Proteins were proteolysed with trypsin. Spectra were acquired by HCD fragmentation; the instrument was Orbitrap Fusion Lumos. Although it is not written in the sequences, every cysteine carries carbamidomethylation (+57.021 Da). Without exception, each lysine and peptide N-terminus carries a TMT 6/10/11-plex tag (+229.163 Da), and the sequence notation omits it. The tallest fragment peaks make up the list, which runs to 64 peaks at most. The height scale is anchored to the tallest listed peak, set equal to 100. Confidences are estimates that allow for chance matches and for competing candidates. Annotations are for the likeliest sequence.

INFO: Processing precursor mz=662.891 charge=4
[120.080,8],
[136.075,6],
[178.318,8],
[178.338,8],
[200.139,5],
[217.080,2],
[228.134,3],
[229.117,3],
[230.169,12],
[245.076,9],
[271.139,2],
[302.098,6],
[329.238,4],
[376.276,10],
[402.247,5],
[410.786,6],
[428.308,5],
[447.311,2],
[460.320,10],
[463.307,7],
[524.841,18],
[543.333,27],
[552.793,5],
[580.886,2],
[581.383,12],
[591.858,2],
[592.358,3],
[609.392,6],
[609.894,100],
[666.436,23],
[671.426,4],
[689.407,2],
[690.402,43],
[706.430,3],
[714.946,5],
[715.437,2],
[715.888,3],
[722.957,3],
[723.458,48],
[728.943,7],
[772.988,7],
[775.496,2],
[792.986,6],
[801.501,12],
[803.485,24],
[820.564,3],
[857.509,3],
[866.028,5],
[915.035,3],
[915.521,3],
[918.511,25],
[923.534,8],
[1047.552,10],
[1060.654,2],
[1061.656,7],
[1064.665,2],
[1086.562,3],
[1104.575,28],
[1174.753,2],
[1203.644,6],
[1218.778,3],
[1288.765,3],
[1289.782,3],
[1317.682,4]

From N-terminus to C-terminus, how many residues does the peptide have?
Residues: 18.

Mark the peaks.
y1 +K: 376.28
y2 +S: 463.31
y3 +K: 820.56
y3++: 410.79
y4++ +V: 460.32
y5++ +E: 524.84
y6++ +L: 581.38
y7 +G: 1218.78
y7++: 609.89
y8++ +I: 666.44
y9++ +N: 723.46
y10++ +V: 772.99
y11++ +G: 801.50
y12++ +E: 866.03
y13++ +D: 923.53
b1 +V: 329.24
b2 +V: 428.31
b3 +D: 543.33
b4 +F: 690.40
b5 +I: 803.49
b6 +D: 918.51
b7 +E: 1047.55
b8 +G: 1104.58
b9 +V: 1203.64
b10 +N: 1317.68
y9-NH3++: 714.95
y11-NH3++: 792.99
y12-NH3++: 857.51
b8-H2O: 1086.56
a5: 775.50
NI-CO internal: 200.14
DE-CO internal: 217.08
NI internal: 228.13
ID internal: 229.12
DE internal: 245.08
GVN internal: 271.14
DEG internal: 302.10
imm(F): 120.08
cleaved tag: 230.17

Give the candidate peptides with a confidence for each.
1. VVDFIDEGVNIGLEVKSK	0.99

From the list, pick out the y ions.
y1, y2, y3, y4, y5, y6, y7, y8, y9, y10, y11, y12 and y13.